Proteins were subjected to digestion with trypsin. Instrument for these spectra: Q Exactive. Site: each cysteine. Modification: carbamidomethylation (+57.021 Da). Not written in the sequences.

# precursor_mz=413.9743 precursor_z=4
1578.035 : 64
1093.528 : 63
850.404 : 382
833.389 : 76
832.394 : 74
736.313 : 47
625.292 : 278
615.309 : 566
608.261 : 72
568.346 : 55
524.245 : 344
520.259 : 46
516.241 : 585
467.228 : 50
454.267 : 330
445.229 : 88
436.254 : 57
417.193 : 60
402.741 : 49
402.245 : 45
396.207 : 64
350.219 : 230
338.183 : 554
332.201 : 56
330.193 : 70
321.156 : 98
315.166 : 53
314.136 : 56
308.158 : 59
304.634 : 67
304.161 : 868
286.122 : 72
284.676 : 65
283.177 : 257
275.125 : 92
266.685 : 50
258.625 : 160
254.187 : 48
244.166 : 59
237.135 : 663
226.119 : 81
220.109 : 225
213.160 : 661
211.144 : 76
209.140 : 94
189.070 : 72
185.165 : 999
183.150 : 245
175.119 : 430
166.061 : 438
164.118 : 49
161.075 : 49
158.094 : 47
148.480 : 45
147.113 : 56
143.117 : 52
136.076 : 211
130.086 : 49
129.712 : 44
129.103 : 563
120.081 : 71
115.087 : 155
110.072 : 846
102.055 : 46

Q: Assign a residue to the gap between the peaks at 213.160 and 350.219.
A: The separation is 137.059, consistent with histidine (H) at residue mass 137.059.

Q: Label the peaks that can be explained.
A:
  175.119 y1
  338.183 y2
  467.228 y3
  524.245 y4
  625.292 y5
  850.404 y7
  1093.528 y9
  213.160 b2
  350.219 b3
  402.245 b7^2
  158.094 y1-NH3
  321.156 y2-NH3
  608.261 y5-NH3
  304.634 y5-NH3^2
  832.394 y7-H2O
  833.389 y7-NH3
  417.193 y7-NH3^2
  185.165 a2
  183.150 int PL-CO
  209.140 int VH-CO
  211.144 int PL
  226.119 int PQ
  237.135 int VH
  454.267 int PLKD
  102.055 Imm-E
  110.072 Imm-H
  136.076 Imm-Y

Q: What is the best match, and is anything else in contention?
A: LVHPLKDPQTGEYR
Confidence: very high
Other candidates: none found

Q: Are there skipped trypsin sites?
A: 1, C-terminal to K6.

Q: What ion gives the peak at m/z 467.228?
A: m/z 467.228 is identified as y3, representing the last 3 residues (EYR), charge 1+.

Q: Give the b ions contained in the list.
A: b2, b3 and b7.